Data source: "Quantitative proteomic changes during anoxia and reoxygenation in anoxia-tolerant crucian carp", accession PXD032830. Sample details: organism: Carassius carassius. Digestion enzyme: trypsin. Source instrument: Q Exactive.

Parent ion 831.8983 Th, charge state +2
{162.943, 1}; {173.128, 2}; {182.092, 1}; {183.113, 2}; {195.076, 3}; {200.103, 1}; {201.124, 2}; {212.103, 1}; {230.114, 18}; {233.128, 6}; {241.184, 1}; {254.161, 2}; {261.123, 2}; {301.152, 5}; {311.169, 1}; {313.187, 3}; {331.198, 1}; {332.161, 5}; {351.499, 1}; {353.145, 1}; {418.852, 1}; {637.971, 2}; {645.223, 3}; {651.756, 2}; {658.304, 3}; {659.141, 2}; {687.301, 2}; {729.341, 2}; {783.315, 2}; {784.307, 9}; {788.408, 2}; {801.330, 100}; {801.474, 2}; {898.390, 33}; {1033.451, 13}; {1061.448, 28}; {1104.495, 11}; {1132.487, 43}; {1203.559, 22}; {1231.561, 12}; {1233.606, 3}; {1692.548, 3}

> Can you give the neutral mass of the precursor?
Result 1661.782 Da; calc: (m/z − 1.00728) × 2.

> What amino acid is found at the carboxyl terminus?
That is leucine or isoleucine (L/I).

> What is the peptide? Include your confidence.
RPSANC[+57.0215]DPYAVTQAL - very strong, 99%

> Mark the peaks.
173.128 VT-CO internal, 183.113 VT-H2O internal, 200.103 QA internal, 201.124 VT internal, 212.103 TQ-H2O internal, 230.114 TQ internal, 233.128 PY-CO internal, 254.161 b2, 261.123 PY internal, 301.152 TQA internal, 313.187 y3-H2O, 331.198 y3, 332.161 PYA internal, 783.315 b7-H2O, 784.307 b7-NH3, 801.330 b7, 898.390 b8, 1033.451 a9, 1061.448 b9, 1104.495 a10, 1132.487 b10, 1203.559 a11, 1231.561 b11

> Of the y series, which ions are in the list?
y3.

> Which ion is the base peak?
What appears at m/z 801.330 is b7, namely the first 7 residues (RPSANCD), charge 1+.